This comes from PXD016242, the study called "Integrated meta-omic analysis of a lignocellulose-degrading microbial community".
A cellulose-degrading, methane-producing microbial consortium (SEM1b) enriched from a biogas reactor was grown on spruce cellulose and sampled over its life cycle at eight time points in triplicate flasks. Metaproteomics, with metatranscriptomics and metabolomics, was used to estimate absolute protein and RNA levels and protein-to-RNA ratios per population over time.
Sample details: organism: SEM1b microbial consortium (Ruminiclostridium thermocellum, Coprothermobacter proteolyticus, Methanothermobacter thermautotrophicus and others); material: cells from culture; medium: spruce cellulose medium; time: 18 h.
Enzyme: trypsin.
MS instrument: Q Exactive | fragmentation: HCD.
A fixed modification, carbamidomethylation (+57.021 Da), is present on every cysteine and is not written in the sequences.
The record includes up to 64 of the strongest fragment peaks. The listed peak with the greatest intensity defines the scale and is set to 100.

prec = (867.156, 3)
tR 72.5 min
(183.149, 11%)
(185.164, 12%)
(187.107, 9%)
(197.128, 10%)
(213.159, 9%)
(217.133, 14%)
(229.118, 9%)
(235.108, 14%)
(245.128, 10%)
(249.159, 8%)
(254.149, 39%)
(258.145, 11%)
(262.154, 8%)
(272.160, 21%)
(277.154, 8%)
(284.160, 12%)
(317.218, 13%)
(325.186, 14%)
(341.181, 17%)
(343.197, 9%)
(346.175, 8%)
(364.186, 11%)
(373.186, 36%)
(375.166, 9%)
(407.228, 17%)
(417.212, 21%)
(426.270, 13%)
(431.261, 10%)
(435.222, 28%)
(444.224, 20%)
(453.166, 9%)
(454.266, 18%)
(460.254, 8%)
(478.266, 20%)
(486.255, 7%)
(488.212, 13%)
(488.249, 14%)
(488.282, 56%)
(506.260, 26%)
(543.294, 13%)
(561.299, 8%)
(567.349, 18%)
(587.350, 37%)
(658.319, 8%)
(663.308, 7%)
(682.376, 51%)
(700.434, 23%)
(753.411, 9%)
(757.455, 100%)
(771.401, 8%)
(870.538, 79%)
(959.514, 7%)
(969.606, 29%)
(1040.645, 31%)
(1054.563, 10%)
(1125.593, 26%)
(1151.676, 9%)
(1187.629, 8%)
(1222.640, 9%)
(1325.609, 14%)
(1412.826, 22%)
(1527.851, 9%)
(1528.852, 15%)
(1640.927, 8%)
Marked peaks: 185.164 is internal VI-CO, 187.107 is internal VS, 197.128 is internal PV, 213.159 is internal VI, 217.133 is internal PF-CO, 229.118 is internal ID, 235.108 is internal YA, 245.128 is internal PF, 249.159 is internal LY-CO, 254.149 is b3-H2O, 258.145 is internal SGI, 272.160 is b3, 277.154 is internal LY, 284.160 is internal PVS, 317.218 is y3, 341.181 is internal PVSG, 346.175 is internal SLY-H2O, 364.186 is internal SLY, 373.186 is internal PFQ, 407.228 is a4, 417.212 is b4-H2O, 431.261 is y4, 435.222 is b4, 444.224 is internal PFQA, 454.266 is internal PVSGI, 478.266 is a5, 488.212 is internal DPFQ, 488.249 is b5-H2O, 488.282 is y5, 506.260 is b5, 543.294 is internal PFQAV, 567.349 is internal PVSGII, 587.350 is y6, 700.434 is y7, 757.455 is y8, 771.401 is b8-H2O, 870.538 is y9, 959.514 is b10, 969.606 is y10, 1040.645 is y11, 1151.676 is y12-NH3, 1187.629 is b12, 1412.826 is y14, 1527.851 is y15, 1528.852 is y15 isotope, 1640.927 is y16
Best candidate: ASLYAPVSGIIDPFQAVIGLVGNGLK, firm, 99%
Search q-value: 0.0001
From protein: Glycerol-3-phosphate dehydrogenase (COPRO5265_0270, B5Y791)
Residues: 153-178
Taxon: Coprothermobacter proteolyticus